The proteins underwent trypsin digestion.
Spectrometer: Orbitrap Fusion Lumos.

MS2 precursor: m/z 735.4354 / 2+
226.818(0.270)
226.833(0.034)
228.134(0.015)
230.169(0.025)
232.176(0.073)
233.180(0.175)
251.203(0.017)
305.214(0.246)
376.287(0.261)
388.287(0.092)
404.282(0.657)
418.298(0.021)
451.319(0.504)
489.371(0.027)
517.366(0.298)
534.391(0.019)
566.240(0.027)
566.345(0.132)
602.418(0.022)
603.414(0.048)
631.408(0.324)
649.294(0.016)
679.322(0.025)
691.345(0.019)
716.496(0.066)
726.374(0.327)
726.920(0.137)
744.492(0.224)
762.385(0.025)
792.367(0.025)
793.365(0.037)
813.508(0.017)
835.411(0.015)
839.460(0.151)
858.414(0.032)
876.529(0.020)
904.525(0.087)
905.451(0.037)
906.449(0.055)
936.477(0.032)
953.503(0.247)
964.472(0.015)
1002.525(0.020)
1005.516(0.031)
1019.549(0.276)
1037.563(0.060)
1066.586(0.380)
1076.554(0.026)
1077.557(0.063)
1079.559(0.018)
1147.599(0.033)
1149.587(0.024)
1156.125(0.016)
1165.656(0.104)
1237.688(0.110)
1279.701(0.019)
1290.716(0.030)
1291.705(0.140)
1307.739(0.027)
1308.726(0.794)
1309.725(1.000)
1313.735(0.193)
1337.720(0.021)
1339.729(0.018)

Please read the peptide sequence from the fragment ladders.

Precursor m/z = 735.4354, charge = 2+, neutral mass = 1468.856 Da.

In the y series, reading runs from the C-terminus and begins at water plus a proton (19.018):
y1 451.319: +432.301 = K(+304.21)
y2 566.345: +115.026 = D
y3 726.374: +160.029 = C(+57.02)
y4 839.460: +113.086 = L/I
y5 953.503: +114.043 = N
y6 1066.586: +113.083 = L/I
Subtracting the last y ion from MH+: 403.28 = V with the terminal +304.21

b ladder, starting at 1.007 for a proton, read from the N-terminus:
b1 404.282: +403.275 = V with the terminal +304.21
b2 517.366: +113.084 = L/I
b3 631.408: +114.042 = N
b4 744.492: +113.084 = L/I
b5 904.525: +160.033 = C(+57.02)
b6 1019.549: +115.024 = D
How far from the last b ion to MH+ minus water? 432.30 = K(+304.21)

(tmtpro)-VLNLC(cam)DK(tmtpro), calculated mass 1468.857 Da, is the peptide that was matched. The ladders do not distinguish L from I.

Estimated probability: 0.99
Annotation: 404.282 [b1]; 451.319 [y1]; 1066.586 [y6]; 726.374 [y3]; 631.408 [b3]; 517.366 [b2]; 1019.549 [b6]; 376.287 [a1]; 953.503 [y5]; 305.214 [intact tag]; 744.492 [b4]; 839.460 [y4]; 726.920 [prec-NH3(2+)]; 566.345 [y2]; 904.525 [b5]; 716.496 [a4]; 603.414 [a3]; 936.477 [y5-NH3]; 489.371 [a2]; 1002.525 [b6-NH3]; 876.529 [a5]; 228.134 [int LN]